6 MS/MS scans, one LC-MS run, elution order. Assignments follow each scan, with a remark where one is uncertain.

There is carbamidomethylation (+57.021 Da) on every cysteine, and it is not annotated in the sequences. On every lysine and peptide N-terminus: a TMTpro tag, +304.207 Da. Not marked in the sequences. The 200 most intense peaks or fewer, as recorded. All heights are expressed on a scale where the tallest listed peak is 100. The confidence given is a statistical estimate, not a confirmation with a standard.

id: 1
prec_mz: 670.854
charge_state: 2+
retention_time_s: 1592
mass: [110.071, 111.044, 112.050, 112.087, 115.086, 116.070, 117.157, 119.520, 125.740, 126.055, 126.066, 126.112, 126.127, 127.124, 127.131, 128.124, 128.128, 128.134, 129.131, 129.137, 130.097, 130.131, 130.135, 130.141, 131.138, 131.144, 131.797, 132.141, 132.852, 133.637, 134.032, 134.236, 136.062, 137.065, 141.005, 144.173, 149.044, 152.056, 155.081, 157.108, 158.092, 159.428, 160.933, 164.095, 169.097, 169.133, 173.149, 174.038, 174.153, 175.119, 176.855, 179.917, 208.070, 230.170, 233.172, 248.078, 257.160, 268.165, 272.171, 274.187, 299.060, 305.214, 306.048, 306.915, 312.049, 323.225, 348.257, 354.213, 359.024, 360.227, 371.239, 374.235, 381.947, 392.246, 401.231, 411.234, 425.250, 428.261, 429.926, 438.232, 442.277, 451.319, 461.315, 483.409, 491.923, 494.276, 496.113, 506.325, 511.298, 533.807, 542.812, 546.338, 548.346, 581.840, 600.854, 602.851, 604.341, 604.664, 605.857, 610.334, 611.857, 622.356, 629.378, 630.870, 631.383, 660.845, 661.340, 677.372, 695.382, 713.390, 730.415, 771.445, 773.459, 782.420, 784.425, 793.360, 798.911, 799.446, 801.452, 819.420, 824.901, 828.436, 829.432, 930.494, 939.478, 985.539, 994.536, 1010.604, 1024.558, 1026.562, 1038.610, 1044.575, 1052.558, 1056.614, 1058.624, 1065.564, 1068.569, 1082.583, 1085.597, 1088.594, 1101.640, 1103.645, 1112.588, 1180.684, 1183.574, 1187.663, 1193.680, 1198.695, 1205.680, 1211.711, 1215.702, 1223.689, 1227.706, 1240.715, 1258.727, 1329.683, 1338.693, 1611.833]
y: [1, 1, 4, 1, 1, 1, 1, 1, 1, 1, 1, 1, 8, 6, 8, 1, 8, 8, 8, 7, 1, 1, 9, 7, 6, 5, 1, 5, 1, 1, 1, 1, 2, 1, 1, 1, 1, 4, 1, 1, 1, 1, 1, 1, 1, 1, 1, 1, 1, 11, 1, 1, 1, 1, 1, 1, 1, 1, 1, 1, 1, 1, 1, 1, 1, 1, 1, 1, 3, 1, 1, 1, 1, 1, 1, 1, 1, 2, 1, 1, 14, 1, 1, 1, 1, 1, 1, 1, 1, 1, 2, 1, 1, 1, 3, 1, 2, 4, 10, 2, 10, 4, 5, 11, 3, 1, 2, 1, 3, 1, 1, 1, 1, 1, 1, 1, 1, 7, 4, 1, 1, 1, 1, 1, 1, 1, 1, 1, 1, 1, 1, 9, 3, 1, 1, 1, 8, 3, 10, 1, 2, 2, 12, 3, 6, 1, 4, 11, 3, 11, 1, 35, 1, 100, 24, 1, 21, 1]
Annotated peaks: 175.119 y1+ +R, 274.187 y2+ +V, 371.239 y3+ +P, 428.261 y4+ +G, 793.360 y7+ +T(ph)PS, 461.315 b1+ +R, 548.346 b2+ +S, 157.108 y1-H2O+, 158.092 y1-NH3+, 257.160 y2-NH3+, 354.213 y3-NH3+, 411.234 y4-NH3+, 695.382 y7-H3PO4+, 782.420 y8-H3PO4+, 631.383 b3-H3PO4+, 112.087 imm R-NH3, 305.214 tag ion, 126.127 reporter, 127.124 reporter, 127.131 reporter, 128.124 reporter, 128.128 reporter, 128.134 reporter, 129.131 reporter, 129.137 reporter, 130.131 reporter, 130.135 reporter, 130.141 reporter, 131.138 reporter, 131.144 reporter, 132.141 reporter
Peptide call: RST(ph)PSGPVR
Probability: 55%
Also possible: RSTPS(ph)GPVR, probability 30%

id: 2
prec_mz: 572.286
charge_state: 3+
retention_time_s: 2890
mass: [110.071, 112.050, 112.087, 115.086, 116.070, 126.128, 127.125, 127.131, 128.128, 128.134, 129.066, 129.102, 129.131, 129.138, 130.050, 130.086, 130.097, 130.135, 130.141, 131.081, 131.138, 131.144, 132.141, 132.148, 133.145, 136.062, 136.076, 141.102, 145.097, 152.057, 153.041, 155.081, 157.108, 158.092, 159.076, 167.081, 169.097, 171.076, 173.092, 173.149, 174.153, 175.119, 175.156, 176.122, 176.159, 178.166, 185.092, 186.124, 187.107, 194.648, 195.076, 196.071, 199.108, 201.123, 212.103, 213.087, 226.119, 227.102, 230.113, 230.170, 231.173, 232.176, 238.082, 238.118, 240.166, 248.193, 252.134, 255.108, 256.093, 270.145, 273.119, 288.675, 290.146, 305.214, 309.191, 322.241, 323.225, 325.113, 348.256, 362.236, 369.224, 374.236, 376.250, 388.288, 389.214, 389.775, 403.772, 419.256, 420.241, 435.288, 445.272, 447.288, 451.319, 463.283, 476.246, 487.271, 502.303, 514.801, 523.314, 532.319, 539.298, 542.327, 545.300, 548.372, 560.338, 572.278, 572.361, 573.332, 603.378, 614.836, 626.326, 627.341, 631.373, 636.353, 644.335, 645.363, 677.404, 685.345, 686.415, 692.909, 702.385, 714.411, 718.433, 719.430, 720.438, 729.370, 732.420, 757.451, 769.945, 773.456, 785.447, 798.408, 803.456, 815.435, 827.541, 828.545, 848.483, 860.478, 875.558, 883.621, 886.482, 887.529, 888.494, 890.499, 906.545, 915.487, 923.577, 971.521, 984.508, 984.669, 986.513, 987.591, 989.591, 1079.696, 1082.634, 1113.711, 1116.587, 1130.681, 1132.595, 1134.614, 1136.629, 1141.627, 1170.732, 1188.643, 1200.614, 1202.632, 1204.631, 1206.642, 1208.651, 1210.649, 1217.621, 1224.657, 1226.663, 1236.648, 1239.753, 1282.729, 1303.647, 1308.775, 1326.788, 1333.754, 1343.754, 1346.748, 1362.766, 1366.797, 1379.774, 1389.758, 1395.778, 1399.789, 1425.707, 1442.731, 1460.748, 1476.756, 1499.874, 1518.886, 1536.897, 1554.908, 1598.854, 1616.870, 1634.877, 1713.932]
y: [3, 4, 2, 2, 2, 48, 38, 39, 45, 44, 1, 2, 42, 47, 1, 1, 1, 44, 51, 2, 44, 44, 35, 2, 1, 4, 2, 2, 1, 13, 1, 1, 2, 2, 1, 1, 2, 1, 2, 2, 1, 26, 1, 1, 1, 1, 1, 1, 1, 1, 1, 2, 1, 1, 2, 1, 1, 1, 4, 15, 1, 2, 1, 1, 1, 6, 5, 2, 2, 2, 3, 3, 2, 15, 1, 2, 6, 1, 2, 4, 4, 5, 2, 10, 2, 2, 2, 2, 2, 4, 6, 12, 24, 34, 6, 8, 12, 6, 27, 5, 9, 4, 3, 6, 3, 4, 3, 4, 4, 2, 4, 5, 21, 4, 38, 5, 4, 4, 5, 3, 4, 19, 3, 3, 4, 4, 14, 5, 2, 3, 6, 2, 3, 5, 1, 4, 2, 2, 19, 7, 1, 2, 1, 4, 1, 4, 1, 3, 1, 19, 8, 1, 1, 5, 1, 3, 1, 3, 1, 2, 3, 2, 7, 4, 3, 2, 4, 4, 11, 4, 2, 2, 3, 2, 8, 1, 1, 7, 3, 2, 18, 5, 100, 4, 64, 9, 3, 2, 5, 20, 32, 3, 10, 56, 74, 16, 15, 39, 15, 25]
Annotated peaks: 175.119 y1+ +R, 290.146 y2+ +D, 389.214 y3+ +V, 476.246 y4+ +S, 644.335 y6+ +PA, 1425.707 b7+, 157.108 y1-H2O+, 158.092 y1-NH3+, 273.119 y2-NH3+, 230.113 y4-NH3++, 626.326 y6-H2O+, 403.772 b2-H3PO4++, 487.271 b3-H3PO4++, 1141.627 b5-H3PO4+, 614.836 b6-H3PO4++, 1442.731 b8-H3PO4+, 112.087 imm R-NH3, 305.214 tag ion, 126.128 reporter, 127.125 reporter, 127.131 reporter, 128.128 reporter, 128.134 reporter, 129.131 reporter, 129.138 reporter, 130.135 reporter, 130.141 reporter, 131.138 reporter, 131.144 reporter, 132.141 reporter, 132.148 reporter, 133.145 reporter, 176.122 y1+ iso1
Peptide call: S(ph)KS(ph)PASVDR
Probability: 90%
Also possible: none
Modifications: phosphorylation on S1 and phosphorylation on S3 | Share of listed intensity explained: 38% | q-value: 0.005

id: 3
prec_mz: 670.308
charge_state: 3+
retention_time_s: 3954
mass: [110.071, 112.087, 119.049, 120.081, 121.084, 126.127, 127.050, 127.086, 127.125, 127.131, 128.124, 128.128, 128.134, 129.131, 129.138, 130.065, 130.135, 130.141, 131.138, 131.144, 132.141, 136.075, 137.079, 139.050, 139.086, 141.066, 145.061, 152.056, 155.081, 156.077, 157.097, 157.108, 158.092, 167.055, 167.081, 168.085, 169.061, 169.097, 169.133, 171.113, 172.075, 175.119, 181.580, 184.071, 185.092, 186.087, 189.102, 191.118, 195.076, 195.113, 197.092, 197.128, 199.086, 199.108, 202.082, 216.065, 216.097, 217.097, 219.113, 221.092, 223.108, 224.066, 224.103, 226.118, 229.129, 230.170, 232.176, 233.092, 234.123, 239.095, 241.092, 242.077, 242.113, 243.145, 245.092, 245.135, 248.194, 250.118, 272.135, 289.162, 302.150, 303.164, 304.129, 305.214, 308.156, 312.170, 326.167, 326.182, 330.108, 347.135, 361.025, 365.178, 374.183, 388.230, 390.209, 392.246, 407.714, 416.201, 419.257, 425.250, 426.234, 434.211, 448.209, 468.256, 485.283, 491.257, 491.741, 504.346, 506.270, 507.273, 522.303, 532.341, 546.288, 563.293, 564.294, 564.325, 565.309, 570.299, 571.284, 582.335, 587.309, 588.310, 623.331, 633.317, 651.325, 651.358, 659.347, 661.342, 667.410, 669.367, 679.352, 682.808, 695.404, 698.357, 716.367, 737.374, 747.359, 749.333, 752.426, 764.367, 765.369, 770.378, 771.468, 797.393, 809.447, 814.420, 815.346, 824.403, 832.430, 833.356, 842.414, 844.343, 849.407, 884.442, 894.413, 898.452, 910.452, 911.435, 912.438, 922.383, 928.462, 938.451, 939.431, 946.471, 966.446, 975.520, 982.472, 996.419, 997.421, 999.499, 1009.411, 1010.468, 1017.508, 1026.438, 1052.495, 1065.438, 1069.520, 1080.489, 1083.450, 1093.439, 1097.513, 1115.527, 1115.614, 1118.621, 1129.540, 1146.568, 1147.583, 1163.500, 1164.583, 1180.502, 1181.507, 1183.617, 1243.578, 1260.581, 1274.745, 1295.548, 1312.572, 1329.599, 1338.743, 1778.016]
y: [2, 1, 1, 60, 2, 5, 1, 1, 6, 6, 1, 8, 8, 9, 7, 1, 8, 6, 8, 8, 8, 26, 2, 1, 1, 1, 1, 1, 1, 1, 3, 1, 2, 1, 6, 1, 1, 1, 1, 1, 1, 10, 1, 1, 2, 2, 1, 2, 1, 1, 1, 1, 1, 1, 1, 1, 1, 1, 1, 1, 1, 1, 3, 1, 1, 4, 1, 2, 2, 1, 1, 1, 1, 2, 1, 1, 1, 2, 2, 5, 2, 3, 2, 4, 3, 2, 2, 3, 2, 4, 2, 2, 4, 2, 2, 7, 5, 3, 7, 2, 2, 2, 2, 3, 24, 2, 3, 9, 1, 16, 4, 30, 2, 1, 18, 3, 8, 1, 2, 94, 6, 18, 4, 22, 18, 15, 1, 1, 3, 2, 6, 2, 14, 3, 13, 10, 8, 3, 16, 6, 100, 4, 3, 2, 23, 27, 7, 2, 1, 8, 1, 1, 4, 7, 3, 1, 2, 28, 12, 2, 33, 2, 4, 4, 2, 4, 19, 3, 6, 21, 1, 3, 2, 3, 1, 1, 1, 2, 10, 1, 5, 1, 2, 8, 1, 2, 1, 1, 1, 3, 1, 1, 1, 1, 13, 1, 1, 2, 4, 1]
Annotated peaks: 175.119 y1+ +R, 289.162 y2+ +N, 388.230 y3+ +V, 485.283 y4+ +P, 243.145 y4++, 582.335 y5+ +P, 749.333 y6+ +S(ph), 1026.438 y8+ +NY, 392.246 b1+ +S, 507.273 b2+ +D, 564.294 b3+ +G, 651.325 b4+ +S, 765.369 b5+ +N, 1097.513 b8+ +FAN, 1260.581 b9+ +Y, 157.108 y1-H2O+, 158.092 y1-NH3+, 272.135 y2-NH3+, 468.256 y4-NH3+, 565.309 y5-NH3+, 651.358 y6-H3PO4+, 326.182 y6-H3PO4++, 814.420 y7-H3PO4+, 407.714 y7-H3PO4++, 928.462 y8-H3PO4+, 1009.411 y8-NH3+, 999.499 y9-H3PO4+, 1146.568 y10-H3PO4+, 546.288 b3-H2O+, 633.317 b4-H2O+, 747.359 b5-H2O+, 966.446 b7-NH3+, 1080.489 b8-NH3+, 1329.599 b10-H3PO4+, 623.331 a4+, 737.374 a5+, 1069.520 a8+, 127.050 int. GS-H2O, 145.061 int. GS, 169.133 int. PV-CO, 184.071 int. SN-H2O, 186.087 int. AN, 191.118 int. FA-CO, 195.113 int. PP, 197.128 int. PV, 202.082 int. SN, 219.113 int. FA, 112.087 imm R-NH3, 120.081 imm F, 136.075 imm Y, 305.214 tag ion, 126.127 reporter, 127.125 reporter, 127.131 reporter, 128.124 reporter, 128.128 reporter, 128.134 reporter, 129.131 reporter, 129.138 reporter, 130.135 reporter, 130.141 reporter, 131.138 reporter, 131.144 reporter, 132.141 reporter, 121.084 imm F iso1, 137.079 imm Y iso1
Peptide call: SDGSNFANYS(ph)PPVNR
Probability: 99%
Also possible: none
Modifications: phosphorylation on S10 | Share of listed intensity explained: 60% | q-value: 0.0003

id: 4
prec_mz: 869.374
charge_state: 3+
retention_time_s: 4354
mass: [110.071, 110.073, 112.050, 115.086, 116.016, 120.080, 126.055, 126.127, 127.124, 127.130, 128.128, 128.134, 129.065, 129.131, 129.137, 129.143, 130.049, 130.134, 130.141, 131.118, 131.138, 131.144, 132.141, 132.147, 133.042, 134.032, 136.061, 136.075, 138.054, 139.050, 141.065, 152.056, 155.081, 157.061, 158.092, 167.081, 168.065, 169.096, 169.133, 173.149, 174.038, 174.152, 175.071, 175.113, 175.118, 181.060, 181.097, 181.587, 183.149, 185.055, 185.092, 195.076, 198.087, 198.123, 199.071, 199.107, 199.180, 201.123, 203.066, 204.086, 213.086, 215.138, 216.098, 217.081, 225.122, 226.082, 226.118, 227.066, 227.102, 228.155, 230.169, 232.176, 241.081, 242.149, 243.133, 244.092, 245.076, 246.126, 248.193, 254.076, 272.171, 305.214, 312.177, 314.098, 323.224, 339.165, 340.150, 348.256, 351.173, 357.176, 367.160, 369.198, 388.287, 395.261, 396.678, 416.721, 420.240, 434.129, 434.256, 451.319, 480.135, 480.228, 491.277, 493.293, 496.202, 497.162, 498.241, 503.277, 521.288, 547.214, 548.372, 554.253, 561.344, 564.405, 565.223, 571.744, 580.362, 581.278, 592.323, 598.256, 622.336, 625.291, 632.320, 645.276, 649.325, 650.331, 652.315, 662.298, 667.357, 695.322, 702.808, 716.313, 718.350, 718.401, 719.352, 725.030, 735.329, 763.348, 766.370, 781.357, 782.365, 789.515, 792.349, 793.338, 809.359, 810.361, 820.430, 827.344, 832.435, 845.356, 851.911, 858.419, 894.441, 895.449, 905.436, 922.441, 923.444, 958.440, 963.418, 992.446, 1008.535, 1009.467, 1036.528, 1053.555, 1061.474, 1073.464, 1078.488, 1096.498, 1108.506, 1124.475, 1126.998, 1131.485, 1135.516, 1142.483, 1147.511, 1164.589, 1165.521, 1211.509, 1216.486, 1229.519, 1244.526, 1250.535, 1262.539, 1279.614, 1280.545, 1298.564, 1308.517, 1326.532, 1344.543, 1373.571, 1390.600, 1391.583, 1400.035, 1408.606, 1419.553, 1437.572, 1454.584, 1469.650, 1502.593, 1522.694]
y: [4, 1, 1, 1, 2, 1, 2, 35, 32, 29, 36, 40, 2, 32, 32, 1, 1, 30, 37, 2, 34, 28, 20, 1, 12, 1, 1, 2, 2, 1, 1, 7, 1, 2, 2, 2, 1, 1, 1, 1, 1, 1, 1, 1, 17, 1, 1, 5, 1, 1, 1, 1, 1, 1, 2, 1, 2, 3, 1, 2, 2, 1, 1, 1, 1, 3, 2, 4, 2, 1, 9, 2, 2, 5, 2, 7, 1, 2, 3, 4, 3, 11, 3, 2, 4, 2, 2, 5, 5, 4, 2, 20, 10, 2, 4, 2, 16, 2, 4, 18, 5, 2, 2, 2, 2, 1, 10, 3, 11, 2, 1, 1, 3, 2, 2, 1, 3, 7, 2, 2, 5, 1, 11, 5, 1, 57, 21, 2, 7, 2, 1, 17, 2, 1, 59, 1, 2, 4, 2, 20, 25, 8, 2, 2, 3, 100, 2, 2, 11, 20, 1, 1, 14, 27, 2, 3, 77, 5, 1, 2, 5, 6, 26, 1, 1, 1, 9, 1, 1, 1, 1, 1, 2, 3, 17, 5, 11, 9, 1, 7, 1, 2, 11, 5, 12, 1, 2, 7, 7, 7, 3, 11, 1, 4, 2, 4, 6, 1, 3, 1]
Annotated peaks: 175.118 y1+ +R, 312.177 y2+ +H, 369.198 y3+ +G, 498.241 y4+ +E, 645.276 y5+ +M(ox), 716.313 y6+ +A, 845.356 y7+ +E, 958.440 y8+ +I, 1073.464 y9+ +D, 420.240 b1+ +D, 521.288 b2+ +T, 650.331 b3+ +E, 810.361 b4+ +C, 923.444 b5+ +L, 1036.528 b6+ +L, 1164.589 b7+ +Q, 1279.614 b8+ +D, 158.092 y1-NH3+, 480.228 y4-H2O+, 581.278 y5-CH4SO+, 652.315 y6-CH4SO+, 781.357 y7-CH4SO+, 827.344 y7-H2O+, 894.441 y8-CH4SO+, 1009.467 y9-CH4SO+, 1142.483 y10-H3PO4+, 571.744 y10-H3PO4++, 1229.519 y11-H3PO4+, 1344.543 y12-H3PO4+, 503.277 b2-H2O+, 632.320 b3-H2O+, 792.349 b4-H2O+, 905.436 b5-H2O+, 493.293 a2+, 622.336 a3+, 782.365 a4+, 895.449 a5+, 1008.535 a6+, 175.071 int. DS-CO, 185.055 int. DS-H2O, 203.066 int. DS, 215.138 int. IE-CO, 216.098 int. QD-CO, 225.122 int. IE-H2O, 242.149 int. LQ, 243.133 int. IE, 244.092 int. QD, 357.176 int. LQD, 110.071 imm H, 133.042 imm C(cam), 305.214 tag ion, 126.127 reporter, 127.124 reporter, 127.130 reporter, 128.128 reporter, 128.134 reporter, 129.131 reporter, 129.137 reporter, 129.143 reporter, 130.134 reporter, 130.141 reporter, 131.138 reporter, 131.144 reporter, 132.141 reporter, 132.147 reporter
Peptide call: DTECLLQDSS(ph)DIEAM(ox)EGHR
Probability: 65%
Also possible: DTECLLQDS(ph)SDIEAM(ox)EGHR, probability 35%

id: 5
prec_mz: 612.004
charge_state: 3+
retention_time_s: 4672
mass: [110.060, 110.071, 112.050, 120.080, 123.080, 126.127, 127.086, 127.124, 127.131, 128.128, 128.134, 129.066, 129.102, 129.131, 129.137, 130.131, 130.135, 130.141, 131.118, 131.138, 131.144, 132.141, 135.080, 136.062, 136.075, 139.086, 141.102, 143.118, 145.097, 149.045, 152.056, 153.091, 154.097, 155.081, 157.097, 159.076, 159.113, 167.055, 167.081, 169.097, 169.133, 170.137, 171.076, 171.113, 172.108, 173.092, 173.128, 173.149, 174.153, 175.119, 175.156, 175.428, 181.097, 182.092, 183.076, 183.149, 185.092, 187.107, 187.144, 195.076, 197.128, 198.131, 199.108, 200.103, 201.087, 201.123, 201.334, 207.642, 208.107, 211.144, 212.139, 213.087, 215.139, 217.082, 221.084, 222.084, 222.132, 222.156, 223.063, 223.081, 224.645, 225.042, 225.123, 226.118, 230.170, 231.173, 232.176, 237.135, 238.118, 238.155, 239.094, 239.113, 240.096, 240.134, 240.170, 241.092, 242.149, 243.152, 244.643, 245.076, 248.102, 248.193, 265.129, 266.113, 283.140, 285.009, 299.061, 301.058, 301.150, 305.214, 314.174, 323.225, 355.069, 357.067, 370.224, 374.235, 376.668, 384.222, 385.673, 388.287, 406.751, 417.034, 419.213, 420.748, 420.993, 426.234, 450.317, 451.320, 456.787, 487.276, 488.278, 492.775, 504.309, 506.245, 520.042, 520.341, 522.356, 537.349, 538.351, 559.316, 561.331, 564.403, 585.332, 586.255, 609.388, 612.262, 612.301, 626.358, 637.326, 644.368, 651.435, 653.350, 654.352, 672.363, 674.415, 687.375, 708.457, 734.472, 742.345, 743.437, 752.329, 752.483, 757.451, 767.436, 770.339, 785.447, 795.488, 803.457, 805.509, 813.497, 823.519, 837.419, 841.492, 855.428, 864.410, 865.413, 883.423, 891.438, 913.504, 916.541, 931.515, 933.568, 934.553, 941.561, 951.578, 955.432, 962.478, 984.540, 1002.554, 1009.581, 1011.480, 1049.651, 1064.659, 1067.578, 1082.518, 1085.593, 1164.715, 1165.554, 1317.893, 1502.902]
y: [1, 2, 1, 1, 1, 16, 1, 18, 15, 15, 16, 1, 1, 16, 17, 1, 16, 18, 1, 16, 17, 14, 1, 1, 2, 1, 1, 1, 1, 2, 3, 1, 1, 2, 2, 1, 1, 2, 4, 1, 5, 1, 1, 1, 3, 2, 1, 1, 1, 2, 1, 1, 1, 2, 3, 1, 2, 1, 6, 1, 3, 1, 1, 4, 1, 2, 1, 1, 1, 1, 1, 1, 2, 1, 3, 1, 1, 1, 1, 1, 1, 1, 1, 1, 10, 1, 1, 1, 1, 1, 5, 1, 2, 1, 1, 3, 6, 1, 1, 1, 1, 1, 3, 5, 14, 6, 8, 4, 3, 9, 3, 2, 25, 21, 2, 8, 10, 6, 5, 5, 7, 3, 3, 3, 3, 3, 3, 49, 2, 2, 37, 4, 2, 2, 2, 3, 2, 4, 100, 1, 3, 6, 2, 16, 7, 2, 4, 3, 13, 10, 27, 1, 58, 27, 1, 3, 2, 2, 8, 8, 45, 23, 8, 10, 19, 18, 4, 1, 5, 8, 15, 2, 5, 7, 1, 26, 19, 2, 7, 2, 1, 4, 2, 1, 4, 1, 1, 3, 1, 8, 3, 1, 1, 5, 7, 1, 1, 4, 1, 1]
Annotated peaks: 451.320 y1+ +K, 538.351 y2+ +S, 651.435 y3+ +L, 752.483 y4+ +T, 823.519 y5+ +A, 951.578 y6+ +Q, 1064.659 y7+ +I, 586.255 b2+ +S(ph)N, 770.339 b4+ +PS, 883.423 b5+ +I, 1011.480 b6+ +Q, 1082.518 b7+ +A, 520.341 y2-H2O+, 734.472 y4-H2O+, 805.509 y5-H2O+, 933.568 y6-H2O+, 934.553 y6-NH3+, 488.278 b2-H3PO4+, 585.332 b3-H3PO4+, 672.363 b4-H3PO4+, 752.329 b4-H2O+, 785.447 b5-H3PO4+, 865.413 b5-H2O+, 913.504 b6-H3PO4+, 984.540 b7-H3PO4+, 1085.593 b8-H3PO4+, 1165.554 b8-H2O+, 742.345 a4+, 855.428 a5+, 145.097 int. AT-CO, 155.081 int. AT-H2O, 157.097 int. PS-CO, 167.081 int. PS-H2O, 172.108 int. QA-CO, 173.092 int. AT, 173.128 int. SI-CO, 185.092 int. PS, 187.144 int. TL-CO, 197.128 int. TL-H2O, 200.103 int. QA, 201.123 int. SI, 215.139 int. TL, 242.149 int. IQ, 283.140 int. QAT-H2O, 301.150 int. QAT, 426.234 int. PSIQ, 305.214 tag ion, 126.127 reporter, 127.124 reporter, 127.131 reporter, 128.128 reporter, 128.134 reporter, 129.131 reporter, 129.137 reporter, 130.131 reporter, 130.135 reporter, 130.141 reporter, 131.138 reporter, 131.144 reporter, 132.141 reporter, 198.131 int. TL-H2O iso1, 243.152 int. IQ iso1
Peptide call: S(ph)NPSIQATLSK
Probability: 99%
Also possible: none
Modifications: phosphorylation on S1 | Share of listed intensity explained: 64% | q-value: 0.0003

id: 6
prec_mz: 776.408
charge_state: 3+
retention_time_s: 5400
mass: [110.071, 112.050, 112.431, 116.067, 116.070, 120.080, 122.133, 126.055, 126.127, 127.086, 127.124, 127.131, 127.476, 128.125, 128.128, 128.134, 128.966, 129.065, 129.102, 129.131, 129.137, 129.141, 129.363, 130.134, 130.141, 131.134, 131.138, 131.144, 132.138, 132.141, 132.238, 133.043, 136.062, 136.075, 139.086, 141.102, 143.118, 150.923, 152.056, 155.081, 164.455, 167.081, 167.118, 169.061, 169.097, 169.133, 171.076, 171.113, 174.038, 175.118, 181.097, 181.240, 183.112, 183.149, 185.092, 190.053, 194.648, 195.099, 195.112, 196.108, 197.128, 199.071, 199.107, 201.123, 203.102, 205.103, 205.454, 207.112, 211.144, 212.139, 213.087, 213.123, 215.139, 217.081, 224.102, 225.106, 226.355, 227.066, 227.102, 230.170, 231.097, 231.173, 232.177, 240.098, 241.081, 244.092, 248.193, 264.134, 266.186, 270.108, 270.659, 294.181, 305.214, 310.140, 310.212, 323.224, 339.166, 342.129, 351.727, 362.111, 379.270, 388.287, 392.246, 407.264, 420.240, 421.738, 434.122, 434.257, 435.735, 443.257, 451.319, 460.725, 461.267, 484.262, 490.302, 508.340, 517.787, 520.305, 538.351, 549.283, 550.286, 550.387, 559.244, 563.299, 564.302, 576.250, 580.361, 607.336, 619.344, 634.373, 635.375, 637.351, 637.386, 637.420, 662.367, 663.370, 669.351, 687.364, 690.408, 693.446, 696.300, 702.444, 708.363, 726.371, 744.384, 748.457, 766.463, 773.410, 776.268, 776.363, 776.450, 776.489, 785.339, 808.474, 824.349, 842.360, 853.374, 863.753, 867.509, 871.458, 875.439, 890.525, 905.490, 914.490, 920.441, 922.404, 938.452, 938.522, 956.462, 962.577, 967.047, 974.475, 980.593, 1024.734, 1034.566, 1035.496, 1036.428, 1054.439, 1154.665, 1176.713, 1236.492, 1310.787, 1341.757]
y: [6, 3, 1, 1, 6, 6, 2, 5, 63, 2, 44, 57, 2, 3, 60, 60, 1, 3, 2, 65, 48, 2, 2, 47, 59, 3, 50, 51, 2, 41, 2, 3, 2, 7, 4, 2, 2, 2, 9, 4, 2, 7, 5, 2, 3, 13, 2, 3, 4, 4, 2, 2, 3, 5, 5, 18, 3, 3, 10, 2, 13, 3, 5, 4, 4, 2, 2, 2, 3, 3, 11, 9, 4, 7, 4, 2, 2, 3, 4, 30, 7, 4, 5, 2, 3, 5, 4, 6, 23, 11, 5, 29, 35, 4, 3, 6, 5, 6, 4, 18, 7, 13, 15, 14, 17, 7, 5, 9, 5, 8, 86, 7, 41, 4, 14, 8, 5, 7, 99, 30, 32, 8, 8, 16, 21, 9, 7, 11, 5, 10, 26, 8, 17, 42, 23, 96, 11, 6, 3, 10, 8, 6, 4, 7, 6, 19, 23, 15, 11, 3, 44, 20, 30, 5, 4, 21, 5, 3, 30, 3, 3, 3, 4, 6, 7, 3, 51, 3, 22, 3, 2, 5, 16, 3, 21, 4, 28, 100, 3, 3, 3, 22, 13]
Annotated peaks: 451.319 y1+ +K, 538.351 y2+ +S, 637.420 y3+ +V, 766.463 y4+ +E, 867.509 y5+ +T, 434.257 y5++, 980.593 y6+ +L, 1176.713 y8+ +PV, 637.386 y9++ +P, 392.246 b1+ +S, 559.244 b2+ +S(ph), 785.339 b4+ +PE, 842.360 b5+ +G, 1054.439 b7+ +PD, 310.212 y3-H2O++, 748.457 y4-H2O+, 962.577 y6-H2O+, 461.267 b2-H3PO4+, 687.364 b4-H3PO4+, 744.384 b5-H3PO4+, 824.349 b5-H2O+, 956.462 b7-H3PO4+, 1036.428 b7-H2O+, 270.108 int. GPD, 294.181 int. PPV, 310.140 int. PDP, 407.264 int. PPVL, 619.344 int. PDPPVL, 637.351 int. PPVLTE, 305.214 tag ion, 126.127 reporter, 127.124 reporter, 127.131 reporter, 128.125 reporter, 128.128 reporter, 128.134 reporter, 129.131 reporter, 129.137 reporter, 129.141 reporter, 130.134 reporter, 130.141 reporter, 131.134 reporter, 131.138 reporter, 131.144 reporter, 132.138 reporter, 132.141 reporter
Peptide call: SS(ph)PEGPDPPVLTEVSK
Probability: 99%
Also possible: none
Modifications: phosphorylation on S2 | Share of listed intensity explained: 56% | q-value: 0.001

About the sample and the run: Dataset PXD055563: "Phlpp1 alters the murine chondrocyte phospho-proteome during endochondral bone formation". Species sampled: Mus musculus. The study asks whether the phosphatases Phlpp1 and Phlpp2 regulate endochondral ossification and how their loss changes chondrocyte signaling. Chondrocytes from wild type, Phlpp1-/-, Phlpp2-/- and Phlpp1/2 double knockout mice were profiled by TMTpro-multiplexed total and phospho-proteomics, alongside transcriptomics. Sample details: material: chondrocytes; extract: phosphopeptide enriched (Fe-NTA); fraction: 02. The protease here was trypsin. Instrument = Orbitrap Fusion Lumos.